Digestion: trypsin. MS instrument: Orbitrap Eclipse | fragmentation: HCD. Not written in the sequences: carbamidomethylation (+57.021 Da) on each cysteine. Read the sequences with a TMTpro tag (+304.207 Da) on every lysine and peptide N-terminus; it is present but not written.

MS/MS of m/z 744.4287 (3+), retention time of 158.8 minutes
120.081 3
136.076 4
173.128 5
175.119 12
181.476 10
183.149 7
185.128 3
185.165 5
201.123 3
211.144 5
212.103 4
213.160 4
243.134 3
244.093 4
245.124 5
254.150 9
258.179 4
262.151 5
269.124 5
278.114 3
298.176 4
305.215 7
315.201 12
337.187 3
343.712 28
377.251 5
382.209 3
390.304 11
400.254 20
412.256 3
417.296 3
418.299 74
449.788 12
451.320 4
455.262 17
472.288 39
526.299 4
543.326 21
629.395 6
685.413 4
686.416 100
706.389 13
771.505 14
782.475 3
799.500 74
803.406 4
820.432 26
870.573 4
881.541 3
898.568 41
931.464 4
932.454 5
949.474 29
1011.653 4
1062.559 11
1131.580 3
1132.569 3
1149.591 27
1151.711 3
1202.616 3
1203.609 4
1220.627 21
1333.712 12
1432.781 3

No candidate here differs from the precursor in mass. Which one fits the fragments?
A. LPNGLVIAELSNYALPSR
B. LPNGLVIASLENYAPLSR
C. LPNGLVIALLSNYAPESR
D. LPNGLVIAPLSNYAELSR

Answer: B

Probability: 99%
Annotated peaks: 136.076 [Y immonium] | 173.128 [int. SL-CO] | 175.119 [y1] | 183.149 [int. PL-CO] | 185.128 [int. IA] | 185.165 [int. LV-CO] | 201.123 [int. SL] | 211.144 [int. PL] | 212.103 [int. PN] | 213.160 [int. LV] | 243.134 [int. LE] | 244.093 [int. EN] | 245.124 [y2-NH3] | 262.151 [y2] | 269.124 [int. PNG] | 278.114 [int. NY] | 298.176 [int. PLS] | 305.215 [intact tag] | 382.209 [int. PNGL] | 390.304 [a1] | 418.299 [b1] | 455.262 [y4-NH3] | 472.288 [y4] | 526.299 [y5-NH3] | 543.326 [y5] | 629.395 [b3] | 686.416 [b4] | 706.389 [y6] | 771.505 [a5] | 782.475 [b5-NH3] | 799.500 [b5] | 803.406 [y7-NH3] | 820.432 [y7] | 870.573 [a6] | 881.541 [b6-NH3] | 898.568 [b6] | 931.464 [y8-H2O] | 932.454 [y8-NH3] | 949.474 [y8] | 1011.653 [b7] | 1062.559 [y9] | 1131.580 [y10-H2O] | 1132.569 [y10-NH3] | 1149.591 [y10] | 1151.711 [b9-H2O] | 1202.616 [y11-H2O] | 1203.609 [y11-NH3] | 1220.627 [y11] | 1333.712 [y12] | 1432.781 [y13]